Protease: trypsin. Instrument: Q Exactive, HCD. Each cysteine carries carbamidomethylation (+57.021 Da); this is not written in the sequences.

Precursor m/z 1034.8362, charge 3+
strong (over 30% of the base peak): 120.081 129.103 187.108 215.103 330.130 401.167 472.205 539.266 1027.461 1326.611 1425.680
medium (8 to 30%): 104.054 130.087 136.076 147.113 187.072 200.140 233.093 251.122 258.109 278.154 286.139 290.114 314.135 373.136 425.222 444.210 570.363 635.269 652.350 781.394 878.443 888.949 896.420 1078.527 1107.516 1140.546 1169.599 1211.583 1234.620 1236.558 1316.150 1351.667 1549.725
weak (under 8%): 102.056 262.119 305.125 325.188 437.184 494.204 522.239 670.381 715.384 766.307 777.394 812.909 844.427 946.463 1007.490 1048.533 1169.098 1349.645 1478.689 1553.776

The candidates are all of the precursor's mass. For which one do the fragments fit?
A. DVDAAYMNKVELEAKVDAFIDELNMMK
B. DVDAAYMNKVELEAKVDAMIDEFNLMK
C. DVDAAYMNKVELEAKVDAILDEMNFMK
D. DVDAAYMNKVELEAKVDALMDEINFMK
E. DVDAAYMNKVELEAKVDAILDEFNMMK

Answer: D
Matched fragment ions of the b and y series: 27 for A, 29 for B, 29 for C, 32 for D and 28 for E.

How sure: confident, 99%
Labelled peaks:
* 102.056 = immonium E
* 104.054 = immonium M
* 120.081 = immonium F
* 129.103 = y1-H2O
* 130.087 = y1-NH3
* 136.076 = immonium Y
* 147.113 = y1
* 187.072 = int. DA
* 187.108 = a2
* 200.140 = int. AK
* 215.103 = b2
* 258.109 = int. DAA
* 262.119 = int. NF
* 278.154 = y2
* 286.139 = int. VDA
* 330.130 = b3
* 401.167 = b4
* 425.222 = y3
* 437.184 = int. AAYM
* 444.210 = a5
* 472.205 = b5
* 522.239 = y4-NH3
* 539.266 = y4
* 635.269 = b6
* 652.350 = y5
* 766.307 = b7
* 777.394 = y13^2
* 781.394 = y6
* 812.909 = y14^2
* 888.949 = b16^2
* 896.420 = y7
* 946.463 = b17^2
* 1027.461 = y8
* 1107.516 = b10
* 1140.546 = y9
* 1169.098 = y20^2
* 1169.599 = y20^2 isotope
* 1211.583 = y10
* 1234.620 = y21^2
* 1236.558 = b11
* 1316.150 = y22^2
* 1326.611 = y11
* 1349.645 = b12
* 1351.667 = y23^2
* 1425.680 = y12
* 1478.689 = b13
* 1549.725 = b14
* 1553.776 = y13